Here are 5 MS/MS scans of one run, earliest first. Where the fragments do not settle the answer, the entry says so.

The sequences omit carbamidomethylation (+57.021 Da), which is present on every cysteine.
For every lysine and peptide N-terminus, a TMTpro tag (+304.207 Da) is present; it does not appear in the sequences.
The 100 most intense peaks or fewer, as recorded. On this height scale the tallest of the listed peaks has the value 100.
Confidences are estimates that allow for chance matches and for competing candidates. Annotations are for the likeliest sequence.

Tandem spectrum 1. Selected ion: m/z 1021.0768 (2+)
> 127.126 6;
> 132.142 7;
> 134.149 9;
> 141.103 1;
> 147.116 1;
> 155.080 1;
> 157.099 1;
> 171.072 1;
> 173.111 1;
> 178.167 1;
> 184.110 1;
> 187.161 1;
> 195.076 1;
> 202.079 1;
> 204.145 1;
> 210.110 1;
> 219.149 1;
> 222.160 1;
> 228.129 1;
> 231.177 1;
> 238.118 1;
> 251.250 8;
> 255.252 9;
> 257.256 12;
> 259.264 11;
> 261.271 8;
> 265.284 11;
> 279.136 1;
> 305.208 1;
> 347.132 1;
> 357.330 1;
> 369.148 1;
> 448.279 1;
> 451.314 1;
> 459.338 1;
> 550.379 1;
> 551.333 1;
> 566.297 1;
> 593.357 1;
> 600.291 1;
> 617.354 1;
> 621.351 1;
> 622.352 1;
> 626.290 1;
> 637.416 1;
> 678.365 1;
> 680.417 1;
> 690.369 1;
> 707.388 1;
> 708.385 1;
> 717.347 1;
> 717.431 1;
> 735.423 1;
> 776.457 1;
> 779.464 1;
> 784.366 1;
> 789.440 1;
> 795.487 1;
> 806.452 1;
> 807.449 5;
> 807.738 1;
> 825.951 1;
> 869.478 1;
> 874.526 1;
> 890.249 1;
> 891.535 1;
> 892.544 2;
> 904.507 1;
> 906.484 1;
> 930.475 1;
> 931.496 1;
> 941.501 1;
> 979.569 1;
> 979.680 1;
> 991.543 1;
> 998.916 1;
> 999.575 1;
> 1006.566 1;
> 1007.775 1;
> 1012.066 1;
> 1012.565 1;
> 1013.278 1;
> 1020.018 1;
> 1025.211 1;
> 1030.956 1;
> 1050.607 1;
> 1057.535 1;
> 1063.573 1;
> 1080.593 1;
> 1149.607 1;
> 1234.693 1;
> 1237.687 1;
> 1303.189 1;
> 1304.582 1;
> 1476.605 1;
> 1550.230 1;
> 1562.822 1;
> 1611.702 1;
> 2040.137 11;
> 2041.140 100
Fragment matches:
- 451.31: y1
- 550.38: y2
- 637.42: y3
- 795.49: y5
- 892.54: y6
- 979.57: y7
- 1050.61: y8
- 1234.69: y10
- 621.35: b4
- 708.39: b5
- 807.45: b6
- 904.51: b7
- 991.54: b8
- 1149.61: b10
- 874.53: y6-H2O
- 690.37: b5-H2O
- 789.44: b6-H2O
- 593.36: a4
- 1012.07: precursor-H2O²⁺
- 2041.14: precursor
- 127.13: reporter
- 132.14: reporter
- 134.15: reporter
- 622.35: b4 M+1
- 1012.57: precursor-H2O²⁺ M+1
First choice: SGTASVPSASPGTSVK
Reliability: uncertain
Alternative assignments: -

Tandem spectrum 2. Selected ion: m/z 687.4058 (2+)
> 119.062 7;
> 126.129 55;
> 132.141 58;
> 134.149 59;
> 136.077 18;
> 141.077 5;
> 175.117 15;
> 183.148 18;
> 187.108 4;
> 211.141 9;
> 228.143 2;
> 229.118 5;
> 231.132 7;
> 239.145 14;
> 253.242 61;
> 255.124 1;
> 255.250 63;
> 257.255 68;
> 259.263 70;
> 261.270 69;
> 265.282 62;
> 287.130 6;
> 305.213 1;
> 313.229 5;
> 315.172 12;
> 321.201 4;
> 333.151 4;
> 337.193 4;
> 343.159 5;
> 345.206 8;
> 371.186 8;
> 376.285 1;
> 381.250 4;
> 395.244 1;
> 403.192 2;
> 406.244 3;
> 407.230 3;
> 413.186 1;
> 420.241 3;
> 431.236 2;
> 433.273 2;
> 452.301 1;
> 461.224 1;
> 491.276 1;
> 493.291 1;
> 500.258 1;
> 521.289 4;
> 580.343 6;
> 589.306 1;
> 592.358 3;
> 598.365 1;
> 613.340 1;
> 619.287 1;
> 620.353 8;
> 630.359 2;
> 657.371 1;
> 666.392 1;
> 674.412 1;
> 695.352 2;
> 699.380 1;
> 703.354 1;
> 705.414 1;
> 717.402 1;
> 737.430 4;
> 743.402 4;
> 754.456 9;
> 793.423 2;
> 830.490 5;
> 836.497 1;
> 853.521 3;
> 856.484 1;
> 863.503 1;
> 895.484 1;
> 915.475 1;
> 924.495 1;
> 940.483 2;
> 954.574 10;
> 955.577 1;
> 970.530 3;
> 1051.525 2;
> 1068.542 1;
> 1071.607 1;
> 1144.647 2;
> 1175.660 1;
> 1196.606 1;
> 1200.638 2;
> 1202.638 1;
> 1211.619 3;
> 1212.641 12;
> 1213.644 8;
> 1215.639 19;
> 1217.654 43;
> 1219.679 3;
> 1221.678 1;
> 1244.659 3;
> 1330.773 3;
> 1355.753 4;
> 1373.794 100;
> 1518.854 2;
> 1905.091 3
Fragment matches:
- 175.12: y1
- 431.24: y5
- 754.46: y8
- 853.52: y9
- 954.57: y10
- 420.24: b1
- 521.29: b2
- 620.35: b3
- 717.40: b4
- 830.49: b5
- 228.14: y2-H2O
- 737.43: y8-NH3
- 836.50: y9-NH3
- 493.29: a2
- 592.36: a3
- 1373.79: precursor
- 305.21: tag ion
- 126.13: reporter
- 132.14: reporter
- 134.15: reporter
- 955.58: y10 M+1
First choice: DTVPLLAGGAR
Reliability: probable
Alternative assignments: -
Probably co-isolated: QFYINVER, charge 2, m/z 686.88; its peaks: b2 580.34, y5 630.36, b3 743.40, y6 793.42, b4 856.48, y7 940.48, b5 970.53

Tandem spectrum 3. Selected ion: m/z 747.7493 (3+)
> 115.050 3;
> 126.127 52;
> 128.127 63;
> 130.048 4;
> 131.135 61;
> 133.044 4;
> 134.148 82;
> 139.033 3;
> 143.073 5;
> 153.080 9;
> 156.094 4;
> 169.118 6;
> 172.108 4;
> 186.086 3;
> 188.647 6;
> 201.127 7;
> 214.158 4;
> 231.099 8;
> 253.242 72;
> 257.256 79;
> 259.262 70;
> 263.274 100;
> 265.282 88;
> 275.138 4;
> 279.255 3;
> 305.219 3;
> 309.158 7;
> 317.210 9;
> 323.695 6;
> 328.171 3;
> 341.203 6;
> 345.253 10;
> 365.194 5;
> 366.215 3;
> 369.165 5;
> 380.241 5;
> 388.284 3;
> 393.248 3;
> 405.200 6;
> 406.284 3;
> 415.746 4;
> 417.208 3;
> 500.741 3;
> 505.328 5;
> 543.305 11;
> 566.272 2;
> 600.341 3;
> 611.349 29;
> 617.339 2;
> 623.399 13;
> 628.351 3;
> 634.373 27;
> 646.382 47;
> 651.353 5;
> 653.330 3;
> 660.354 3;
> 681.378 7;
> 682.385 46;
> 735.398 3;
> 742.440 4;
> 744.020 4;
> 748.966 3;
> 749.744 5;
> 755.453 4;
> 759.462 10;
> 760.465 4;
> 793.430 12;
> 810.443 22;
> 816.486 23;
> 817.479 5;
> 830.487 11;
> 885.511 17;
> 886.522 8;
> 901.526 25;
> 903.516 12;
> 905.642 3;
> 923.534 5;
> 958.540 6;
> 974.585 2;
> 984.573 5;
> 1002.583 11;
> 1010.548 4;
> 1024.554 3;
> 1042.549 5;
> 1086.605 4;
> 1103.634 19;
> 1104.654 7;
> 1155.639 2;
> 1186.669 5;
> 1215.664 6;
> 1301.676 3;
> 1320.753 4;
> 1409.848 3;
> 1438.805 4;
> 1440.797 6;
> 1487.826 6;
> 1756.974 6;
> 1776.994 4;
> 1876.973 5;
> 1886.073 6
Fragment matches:
- 623.40: y3
- 1042.55: y7
- 1155.64: y8
- 617.34: y15³⁺
- 505.33: b2
- 634.37: b3
- 830.49: b5
- 901.53: b6
- 958.54: b7
- 1086.61: b8
- 1487.83: b12
- 1024.55: y7-H2O
- 126.13: reporter
- 128.13: reporter
- 131.14: reporter
- 134.15: reporter
First choice: SLEPVAGQLSNSMATK
Reliability: probable
Alternative assignments: -
Probably co-isolated: VNQIGSVTESIQACK, charge 3, m/z 748.08; its peaks: y2 611.35, b3 646.38, y3 682.39, b4 759.46, y4 810.44, b5 816.49, b6 903.52, b7 1002.58, b8 1103.63

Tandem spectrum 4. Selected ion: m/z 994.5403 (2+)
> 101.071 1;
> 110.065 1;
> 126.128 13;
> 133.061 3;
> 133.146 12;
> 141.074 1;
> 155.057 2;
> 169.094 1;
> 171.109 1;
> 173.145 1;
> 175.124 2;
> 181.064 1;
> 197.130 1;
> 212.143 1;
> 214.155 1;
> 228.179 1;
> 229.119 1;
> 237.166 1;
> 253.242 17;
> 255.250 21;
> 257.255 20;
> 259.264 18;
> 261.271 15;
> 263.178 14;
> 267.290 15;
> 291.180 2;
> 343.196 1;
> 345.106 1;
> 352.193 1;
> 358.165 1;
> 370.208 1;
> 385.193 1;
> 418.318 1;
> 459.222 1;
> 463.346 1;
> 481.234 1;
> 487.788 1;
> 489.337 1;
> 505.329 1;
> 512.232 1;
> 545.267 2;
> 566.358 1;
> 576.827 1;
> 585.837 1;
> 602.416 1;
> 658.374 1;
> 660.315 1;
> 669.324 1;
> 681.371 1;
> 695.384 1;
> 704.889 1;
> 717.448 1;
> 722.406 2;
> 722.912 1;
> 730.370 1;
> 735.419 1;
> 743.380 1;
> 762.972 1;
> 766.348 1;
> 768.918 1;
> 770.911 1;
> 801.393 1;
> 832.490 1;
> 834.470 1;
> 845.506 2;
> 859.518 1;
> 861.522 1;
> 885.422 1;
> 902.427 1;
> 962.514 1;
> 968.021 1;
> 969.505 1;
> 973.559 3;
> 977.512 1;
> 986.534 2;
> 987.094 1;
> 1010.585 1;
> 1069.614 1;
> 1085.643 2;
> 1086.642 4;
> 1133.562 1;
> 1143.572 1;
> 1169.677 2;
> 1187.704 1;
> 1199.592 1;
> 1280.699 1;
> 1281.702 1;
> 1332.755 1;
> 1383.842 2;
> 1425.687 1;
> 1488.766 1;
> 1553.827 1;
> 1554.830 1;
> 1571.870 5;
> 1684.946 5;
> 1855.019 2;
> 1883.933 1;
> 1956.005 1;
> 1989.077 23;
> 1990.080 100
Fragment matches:
- 545.27: y5
- 801.39: y7
- 902.43: y8
- 1143.57: y10
- 489.34: b2
- 602.42: b3
- 717.45: b4
- 845.51: b5
- 973.56: b6
- 1086.64: b7
- 1187.70: b8
- 1571.87: b11
- 1684.95: b12
- 1069.61: b7-NH3
- 1169.68: b8-H2O
- 1554.83: b11-NH3
- 101.07: Q immonium
- 126.13: reporter
- 133.15: reporter
First choice: LAIDQQLTQQQLNGN
Reliability: probable
Alternative assignments: -

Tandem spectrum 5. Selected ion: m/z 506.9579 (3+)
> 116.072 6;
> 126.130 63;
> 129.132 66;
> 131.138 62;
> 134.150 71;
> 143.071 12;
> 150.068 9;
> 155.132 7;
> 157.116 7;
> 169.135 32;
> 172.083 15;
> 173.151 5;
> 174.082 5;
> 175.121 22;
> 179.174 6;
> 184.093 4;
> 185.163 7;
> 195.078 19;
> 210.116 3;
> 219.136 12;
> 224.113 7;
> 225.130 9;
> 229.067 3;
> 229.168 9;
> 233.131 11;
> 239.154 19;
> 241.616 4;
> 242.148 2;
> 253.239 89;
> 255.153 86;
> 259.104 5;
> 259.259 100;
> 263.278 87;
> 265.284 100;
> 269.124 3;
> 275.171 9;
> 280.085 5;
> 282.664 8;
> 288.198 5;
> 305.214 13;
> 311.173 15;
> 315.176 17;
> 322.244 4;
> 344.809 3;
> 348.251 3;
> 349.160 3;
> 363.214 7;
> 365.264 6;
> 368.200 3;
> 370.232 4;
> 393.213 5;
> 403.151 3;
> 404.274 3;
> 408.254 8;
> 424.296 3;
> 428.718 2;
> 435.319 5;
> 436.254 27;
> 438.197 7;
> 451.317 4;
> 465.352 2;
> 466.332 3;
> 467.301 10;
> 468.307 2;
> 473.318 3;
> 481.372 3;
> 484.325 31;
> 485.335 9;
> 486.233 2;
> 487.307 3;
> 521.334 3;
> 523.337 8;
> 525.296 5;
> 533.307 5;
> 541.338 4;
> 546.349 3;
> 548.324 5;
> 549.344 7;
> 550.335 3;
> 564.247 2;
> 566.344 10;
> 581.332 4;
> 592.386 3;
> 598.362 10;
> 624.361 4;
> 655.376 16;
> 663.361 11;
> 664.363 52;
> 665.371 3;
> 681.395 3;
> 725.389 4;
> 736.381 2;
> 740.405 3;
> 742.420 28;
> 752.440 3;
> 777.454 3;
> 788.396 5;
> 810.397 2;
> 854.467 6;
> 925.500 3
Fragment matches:
- 175.12: y1
- 288.20: y2
- 484.33: y4
- 598.36: y5
- 655.38: y6
- 742.42: y7
- 436.25: b1
- 549.34: b2
- 664.36: b3
- 777.45: b4
- 467.30: y4-NH3
- 581.33: y5-NH3
- 725.39: y7-NH3
- 533.31: y10-H2O²⁺
- 408.25: a1
- 521.33: a2
- 259.10: SGN internal
- 269.12: GNP internal
- 311.17: NPV internal
- 305.21: tag ion
- 126.13: reporter
- 129.13: reporter
- 131.14: reporter
- 134.15: reporter
- 468.31: y4-NH3 M+1
- 665.37: b3 M+1
First choice: MIDLSGNPVLR
Reliability: secure
Alternative assignments: -

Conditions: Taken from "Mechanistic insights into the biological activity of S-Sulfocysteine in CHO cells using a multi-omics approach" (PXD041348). The sample was sourced from Cricetulus griseus. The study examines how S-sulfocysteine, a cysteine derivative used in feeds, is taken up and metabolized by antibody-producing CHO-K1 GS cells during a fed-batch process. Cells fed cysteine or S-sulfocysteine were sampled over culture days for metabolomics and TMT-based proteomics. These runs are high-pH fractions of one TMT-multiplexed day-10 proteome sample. Cell pellets lysed in RIPA, reduced/alkylated, on-bead trypsin digestion (KingFisher), TMTpro 16plex labeling, mixed, high-pH reversed-phase fractionation; nanoLC on Aurora C18 column with timsTOF Pro in DDA-PASEF positive mode. Conditions of this sample: run type: fraction series; strain: CHO-K1 GS; material: cells; extract: tryptic peptides, high pH reversed-phase fraction; fraction: fraction 3. Enzyme used for proteolysis: trypsin. Acquired on timsTOF Pro.